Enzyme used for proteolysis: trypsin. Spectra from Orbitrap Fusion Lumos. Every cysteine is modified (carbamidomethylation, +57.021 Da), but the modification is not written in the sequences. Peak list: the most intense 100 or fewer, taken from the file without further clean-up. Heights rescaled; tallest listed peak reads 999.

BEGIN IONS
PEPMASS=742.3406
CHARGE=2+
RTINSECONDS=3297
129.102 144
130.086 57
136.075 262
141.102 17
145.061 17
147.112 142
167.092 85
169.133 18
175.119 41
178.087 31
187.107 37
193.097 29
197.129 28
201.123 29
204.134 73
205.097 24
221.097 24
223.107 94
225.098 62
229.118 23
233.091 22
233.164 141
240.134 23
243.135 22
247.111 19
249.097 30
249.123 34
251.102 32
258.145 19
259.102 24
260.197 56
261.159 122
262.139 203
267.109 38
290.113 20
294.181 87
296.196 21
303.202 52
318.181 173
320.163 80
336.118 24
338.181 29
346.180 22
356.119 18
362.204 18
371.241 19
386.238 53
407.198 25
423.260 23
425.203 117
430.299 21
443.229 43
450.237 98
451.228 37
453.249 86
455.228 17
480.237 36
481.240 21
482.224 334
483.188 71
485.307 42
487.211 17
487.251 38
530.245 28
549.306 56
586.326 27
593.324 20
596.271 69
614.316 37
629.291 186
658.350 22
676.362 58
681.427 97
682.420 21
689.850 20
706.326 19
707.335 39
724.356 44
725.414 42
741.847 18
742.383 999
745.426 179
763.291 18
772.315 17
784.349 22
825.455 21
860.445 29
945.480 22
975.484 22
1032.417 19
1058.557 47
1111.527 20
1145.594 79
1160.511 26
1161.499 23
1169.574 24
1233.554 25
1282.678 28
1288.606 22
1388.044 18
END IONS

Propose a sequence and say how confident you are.
YSGGGSDDPVVM[Oxidation]VGK
Conf.: 99%
Runners-up: none in contention

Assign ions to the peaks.
129.102 (y1-H2O), 130.086 (y1-NH3), 136.075 (imm. Y), 147.112 (y1), 187.107 (y2-NH3), 204.134 (y2), 223.107 (a2), 233.091 (b2-H2O), 251.102 (b2), 259.102 (int SGGG), 290.113 (b3-H2O), 296.196 (int PVV), 303.202 (y3), 346.180 (int VVM[Oxidation]), 386.238 (y4-CH4SO), 443.229 (int PVVM[Oxidation]), 450.237 (y4), 485.307 (y5-CH4SO), 549.306 (y5), 681.427 (y7-CH4SO), 745.426 (y7), 860.445 (y8), 975.484 (y9), 1169.574 (y13-CH4SO)

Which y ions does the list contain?
y1, y2, y3, y4, y5, y7, y8 and y9.